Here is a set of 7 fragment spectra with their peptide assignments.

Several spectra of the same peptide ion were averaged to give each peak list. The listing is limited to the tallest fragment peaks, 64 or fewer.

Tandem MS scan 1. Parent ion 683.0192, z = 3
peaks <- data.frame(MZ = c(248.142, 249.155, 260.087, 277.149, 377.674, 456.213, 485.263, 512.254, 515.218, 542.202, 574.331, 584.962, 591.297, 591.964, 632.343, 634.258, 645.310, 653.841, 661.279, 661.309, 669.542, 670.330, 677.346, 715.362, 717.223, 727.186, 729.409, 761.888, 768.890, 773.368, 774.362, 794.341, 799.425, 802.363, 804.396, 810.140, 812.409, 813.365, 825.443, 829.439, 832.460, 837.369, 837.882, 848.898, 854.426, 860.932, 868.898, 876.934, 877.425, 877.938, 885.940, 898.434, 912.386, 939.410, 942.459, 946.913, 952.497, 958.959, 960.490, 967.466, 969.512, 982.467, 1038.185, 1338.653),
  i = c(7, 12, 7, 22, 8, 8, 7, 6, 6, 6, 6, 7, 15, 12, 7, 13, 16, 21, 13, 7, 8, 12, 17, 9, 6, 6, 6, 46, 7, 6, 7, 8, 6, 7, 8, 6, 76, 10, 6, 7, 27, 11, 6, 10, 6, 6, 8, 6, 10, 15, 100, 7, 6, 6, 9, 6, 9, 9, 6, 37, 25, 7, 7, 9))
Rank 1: LYFTSESHIHSLMNVLR
Estimated probability: 99%
Other possibilities: none found
Bond coverage: 8 of 16
Peak annotations: a2 249.155, b2 277.149, y8(2+) 485.263, y5 632.343, y16(3+) 645.310, y11(2+) 653.841, p-NH3(3+) 677.346, y13(2+) 761.888, y14(2+) 812.409, y7 832.460, y15-H2O(2+) 876.934, y15-NH3(2+) 877.425, y15-NH3(2+) M+1 877.938, y15(2+) 885.940, y8-NH3 952.497, y16-NH3(2+) 958.959, y16(2+) 967.466, y8 969.512

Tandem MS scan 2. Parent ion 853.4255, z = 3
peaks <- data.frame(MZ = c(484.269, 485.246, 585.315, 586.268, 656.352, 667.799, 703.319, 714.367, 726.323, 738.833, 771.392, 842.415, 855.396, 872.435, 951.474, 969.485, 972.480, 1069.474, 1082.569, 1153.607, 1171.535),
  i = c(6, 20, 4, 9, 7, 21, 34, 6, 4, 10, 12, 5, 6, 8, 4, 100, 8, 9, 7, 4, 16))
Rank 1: LLEQTAGEEAEYAALPTGPDVAANK
Estimated probability: 90%
Other possibilities: none found
Bond coverage: 11 of 24
Peak annotations: b4 484.269, y10(2+) 485.246, b5 585.315, b6 656.352, y7 714.367, y8 771.392, b8 842.415, y9 872.435, y10-H2O 951.474, y10 969.485, y11 1082.569, y12 1153.607, b11 1171.535

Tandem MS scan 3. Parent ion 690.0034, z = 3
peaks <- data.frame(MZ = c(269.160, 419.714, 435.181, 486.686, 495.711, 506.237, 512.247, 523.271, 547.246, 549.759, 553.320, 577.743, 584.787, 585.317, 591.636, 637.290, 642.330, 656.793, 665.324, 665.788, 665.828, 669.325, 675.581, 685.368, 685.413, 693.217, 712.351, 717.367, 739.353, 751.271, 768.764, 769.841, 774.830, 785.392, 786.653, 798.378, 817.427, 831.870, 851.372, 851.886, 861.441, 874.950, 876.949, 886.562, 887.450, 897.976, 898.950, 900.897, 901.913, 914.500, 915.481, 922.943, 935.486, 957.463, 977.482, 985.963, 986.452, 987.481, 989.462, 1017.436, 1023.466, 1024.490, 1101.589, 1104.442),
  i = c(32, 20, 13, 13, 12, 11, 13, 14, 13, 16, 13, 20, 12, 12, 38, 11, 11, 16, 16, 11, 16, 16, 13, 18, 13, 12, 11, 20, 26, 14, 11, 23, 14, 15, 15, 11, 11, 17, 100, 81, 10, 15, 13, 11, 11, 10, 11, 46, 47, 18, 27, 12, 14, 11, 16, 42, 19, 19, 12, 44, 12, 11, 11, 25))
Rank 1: PGLVYDLGVHDYAGYIC[Carbamidomethyl]R
Estimated probability: 99%
Other possibilities: none found
Bond coverage: 9 of 17
Peak annotations: y9(2+) 577.743, b12(2+) 665.324, b12(2+) M+1 665.828, y12(2+) 712.351, y6 739.353, y13(2+) 769.841, y14(2+) 851.372, y14(2+) M+1 851.886, y15(2+) 900.897, b9 914.500, y16(2+) 957.463, y17-NH3(2+) 977.482, y17(2+) 985.963, y17(2+) M+1 986.452, y8 1017.436

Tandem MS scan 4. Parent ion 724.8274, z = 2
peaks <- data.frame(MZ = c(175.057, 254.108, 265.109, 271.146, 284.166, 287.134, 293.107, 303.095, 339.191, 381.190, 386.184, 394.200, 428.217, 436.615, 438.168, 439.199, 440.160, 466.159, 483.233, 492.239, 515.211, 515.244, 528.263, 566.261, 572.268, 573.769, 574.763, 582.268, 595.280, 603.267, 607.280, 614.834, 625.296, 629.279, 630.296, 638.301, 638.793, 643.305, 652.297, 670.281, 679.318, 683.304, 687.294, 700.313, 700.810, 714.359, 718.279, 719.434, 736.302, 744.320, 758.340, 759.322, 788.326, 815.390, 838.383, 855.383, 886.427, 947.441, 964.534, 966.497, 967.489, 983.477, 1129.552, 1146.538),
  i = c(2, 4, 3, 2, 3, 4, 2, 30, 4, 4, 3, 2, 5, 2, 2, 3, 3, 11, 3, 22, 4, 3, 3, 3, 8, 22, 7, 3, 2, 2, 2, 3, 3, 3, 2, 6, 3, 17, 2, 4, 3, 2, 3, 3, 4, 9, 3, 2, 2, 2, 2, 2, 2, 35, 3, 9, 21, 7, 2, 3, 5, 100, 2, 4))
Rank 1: [Acetyl]-MEYPATAAGSGSHK
Estimated probability: 99%
Other possibilities: none found
Bond coverage: 10 of 13
Peak annotations: internal EY-CO 265.109, y2 284.166, internal AAGS 287.134, internal EY 293.107, b2 303.095, y4 428.217, a3 438.168, b3 466.159, y11-H2O(2+) 483.233, y11(2+) 492.239, y5 515.244, y6 572.268, y12(2+) 573.769, y7-H2O 625.296, y13-H2O(2+) 629.279, y13(2+) 638.301, y13(2+) M+1 638.793, y7 643.305, b7-H2O 788.326, y9 815.390, y10 886.427, y11 983.477, y12 1146.538

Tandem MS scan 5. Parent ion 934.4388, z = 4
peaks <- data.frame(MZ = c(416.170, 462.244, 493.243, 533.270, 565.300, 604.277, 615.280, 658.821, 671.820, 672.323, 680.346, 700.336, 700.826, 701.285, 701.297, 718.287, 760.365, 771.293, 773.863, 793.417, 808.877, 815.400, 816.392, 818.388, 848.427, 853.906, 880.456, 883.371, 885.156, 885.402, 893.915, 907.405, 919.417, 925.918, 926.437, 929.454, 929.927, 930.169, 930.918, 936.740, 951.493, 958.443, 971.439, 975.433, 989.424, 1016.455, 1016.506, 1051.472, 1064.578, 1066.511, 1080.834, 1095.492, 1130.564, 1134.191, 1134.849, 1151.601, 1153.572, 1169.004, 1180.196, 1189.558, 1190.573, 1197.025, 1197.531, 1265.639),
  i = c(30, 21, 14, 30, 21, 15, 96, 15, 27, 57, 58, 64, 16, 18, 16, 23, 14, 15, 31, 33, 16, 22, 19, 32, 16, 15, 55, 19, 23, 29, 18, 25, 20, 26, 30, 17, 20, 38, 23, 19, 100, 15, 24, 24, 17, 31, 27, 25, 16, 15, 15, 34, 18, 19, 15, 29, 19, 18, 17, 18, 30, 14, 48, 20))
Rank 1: PTHYHVLHDEIGFSADEMQEFVHSLSYVYQR
Estimated probability: 90%
Other possibilities: none found
Bond coverage: 13 of 30
Peak annotations: b8(2+) 493.243, y4 565.300, b10(2+) 615.280, b11(2+) 671.820, b12(2+) 700.336, b12(2+) M+1 700.826, b13(2+) 773.863, y6 815.400, y6 M+1 816.392, b7 848.427, y14-NH3(2+) 885.402, y14(2+) 893.915, b23(3+) 907.405, p-H2O(4+) 929.927, p-NH3(4+) 930.169, y15(2+) 958.443, y17(2+) 1051.472, b19-H2O(2+) 1095.492, b20(2+) 1169.004, y20(2+) 1197.025

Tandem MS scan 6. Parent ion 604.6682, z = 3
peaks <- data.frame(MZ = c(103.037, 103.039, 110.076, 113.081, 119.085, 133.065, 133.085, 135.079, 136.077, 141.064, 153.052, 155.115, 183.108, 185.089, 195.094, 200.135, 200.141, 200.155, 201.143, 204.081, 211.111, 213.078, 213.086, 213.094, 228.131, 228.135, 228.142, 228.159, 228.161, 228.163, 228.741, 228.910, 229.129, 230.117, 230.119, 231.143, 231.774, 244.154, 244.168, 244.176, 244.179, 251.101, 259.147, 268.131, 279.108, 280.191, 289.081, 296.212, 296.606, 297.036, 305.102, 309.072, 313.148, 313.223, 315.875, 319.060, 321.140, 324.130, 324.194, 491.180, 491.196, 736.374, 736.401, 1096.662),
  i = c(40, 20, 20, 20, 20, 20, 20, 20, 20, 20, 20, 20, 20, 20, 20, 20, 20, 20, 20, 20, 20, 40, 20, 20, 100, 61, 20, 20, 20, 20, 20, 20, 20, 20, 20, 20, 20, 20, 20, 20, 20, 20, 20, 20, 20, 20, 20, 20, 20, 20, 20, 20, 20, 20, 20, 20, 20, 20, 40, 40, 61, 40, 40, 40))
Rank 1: LNIPDYDAPTQLVKPK
Estimated probability: 90%
Other possibilities: none found
Bond coverage: 4 of 15 | Protein match: Probable UDP-arabinopyranose mutase 1 (UPTG, P80607)
Peak annotations: immonium Y 136.077, a2 200.141, b2-NH3 211.111, b2 228.135, y2 244.168, a3 313.223, b3-NH3 324.194, y13(2+) 736.401, y10 1096.662

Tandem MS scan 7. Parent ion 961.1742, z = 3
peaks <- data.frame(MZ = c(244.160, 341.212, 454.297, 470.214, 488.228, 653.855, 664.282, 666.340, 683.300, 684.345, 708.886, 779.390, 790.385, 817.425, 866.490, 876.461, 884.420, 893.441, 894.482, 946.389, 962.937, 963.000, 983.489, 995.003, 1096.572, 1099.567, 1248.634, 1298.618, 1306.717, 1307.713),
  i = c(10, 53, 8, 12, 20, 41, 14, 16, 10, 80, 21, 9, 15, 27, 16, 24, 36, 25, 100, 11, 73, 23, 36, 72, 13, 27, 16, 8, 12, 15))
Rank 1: LSEASPVPIPQEPTEPLLVDEDALPPK
Estimated probability: 90%
Other possibilities: none found
Bond coverage: 11 of 26
Peak annotations: y2 244.160, y3 341.212, y4 454.297, b5-H2O 470.214, b5 488.228, y12(2+) 653.855, b7-H2O 666.340, b7 684.345, y15(2+) 817.425, a9 866.490, b9-H2O 876.461, y8 884.420, b9 894.482, y9 983.489, y10 1096.572, y20(2+) 1099.567, b12 1248.634, y12 1306.717, y12 M+1 1307.713

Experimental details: Taxonomy: Zea mays. Fragmentation | CID.